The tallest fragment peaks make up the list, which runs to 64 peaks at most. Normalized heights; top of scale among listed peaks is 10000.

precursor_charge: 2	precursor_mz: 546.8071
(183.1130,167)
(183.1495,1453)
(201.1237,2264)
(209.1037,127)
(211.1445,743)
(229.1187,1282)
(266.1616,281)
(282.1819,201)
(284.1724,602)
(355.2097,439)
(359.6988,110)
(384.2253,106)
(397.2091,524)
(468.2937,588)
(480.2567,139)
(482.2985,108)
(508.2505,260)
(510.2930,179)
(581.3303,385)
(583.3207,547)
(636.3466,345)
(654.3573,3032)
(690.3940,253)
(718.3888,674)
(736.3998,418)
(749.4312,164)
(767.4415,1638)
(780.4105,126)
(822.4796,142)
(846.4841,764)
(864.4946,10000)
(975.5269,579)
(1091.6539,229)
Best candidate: VEPLADIAHK (99%)
Molecular formula: C49H81N13O15; Precursor error: +2.0 ppm; Backbone bonds with an ion: 7 of 9; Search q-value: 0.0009; Species: Saccharomyces cerevisiae; Neutral mass: 1091.600 Da; Specificity: one end was not made by the enzyme; Order not shown by the fragments: V1-E2, H9-K10
Explained peaks: 183.1495 [int. PL-CO] | 201.1237 [a2+] | 209.1037 [int. AH] | 211.1445 [int. PL] | 229.1187 [b2+] | 266.1616 [y2-H2O+] | 282.1819 [int. PLA] | 284.1724 [y2+] | 355.2097 [y3+] | 384.2253 [y7++] | 397.2091 [int. PLAD] | 468.2937 [y4+] | 482.2985 [a5+] | 510.2930 [b5+] | 581.3303 [int. PLADIA] | 583.3207 [y5+] | 636.3466 [y6-H2O+] | 654.3573 [y6+] | 749.4312 [y7-H2O+] | 767.4415 [y7+] | 846.4841 [y8-H2O+] | 864.4946 [y8+] | 975.5269 [y9-H2O+]

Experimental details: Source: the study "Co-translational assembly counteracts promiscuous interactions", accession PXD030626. organism=Saccharomyces cerevisiae. The sample: material: affinity pull-down eluate. Digested with trypsin. The experiment used Orbitrap Fusion Lumos as its mass spectrometer. These are deconvoluted peaks, so an ion of higher charge, the precursor included, can appear at its 1+ m/z.